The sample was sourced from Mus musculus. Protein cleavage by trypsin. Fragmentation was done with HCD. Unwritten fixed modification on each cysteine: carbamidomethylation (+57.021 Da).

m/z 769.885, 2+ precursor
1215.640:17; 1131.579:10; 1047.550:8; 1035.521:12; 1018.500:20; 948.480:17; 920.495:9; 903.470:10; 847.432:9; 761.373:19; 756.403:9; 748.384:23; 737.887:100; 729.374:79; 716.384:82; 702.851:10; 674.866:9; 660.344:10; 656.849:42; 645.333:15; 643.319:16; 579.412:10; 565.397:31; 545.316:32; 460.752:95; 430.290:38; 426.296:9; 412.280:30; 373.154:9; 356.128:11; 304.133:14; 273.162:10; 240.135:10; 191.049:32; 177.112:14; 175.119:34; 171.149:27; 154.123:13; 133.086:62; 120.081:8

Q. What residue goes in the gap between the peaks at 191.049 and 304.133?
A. A residue mass of 113.084, that of leucine or isoleucine (L/I), matches the observed gap of 113.084.

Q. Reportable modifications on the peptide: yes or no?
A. Yes. Modification list: carbamylation on the N-terminus and oxidation on M1.

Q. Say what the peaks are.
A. Imm-F (120.081); y1 (175.119); b1 (191.049); b2-CH4SO (240.135); b2 (304.133); b3-H2O (373.154); y3-H2O (412.280); y3 (430.290); y7++ (460.752); y4 (545.316); y5-NH3 (643.319); y5 (660.344); y11++ (674.866); parent-CH4SO++ (737.887); y6-NH3 (756.403); parent-NH3++ (761.373); y7-NH3 (903.470); y7 (920.495); y8-NH3 (1018.500); y8 (1035.521); y9-NH3 (1131.579)

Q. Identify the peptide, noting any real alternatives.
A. (carb)-M(ox)LSLDFLDDVRR
Probability: 90%
Other contenders: none

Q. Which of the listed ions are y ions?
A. y1, y3, y4, y5, y7, y8 and y11.

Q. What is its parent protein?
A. Signal peptidase complex catalytic subunit SEC11A (Sec11a, Q9R0P6), residues 1 to 12.

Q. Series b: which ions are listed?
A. b1 and b2.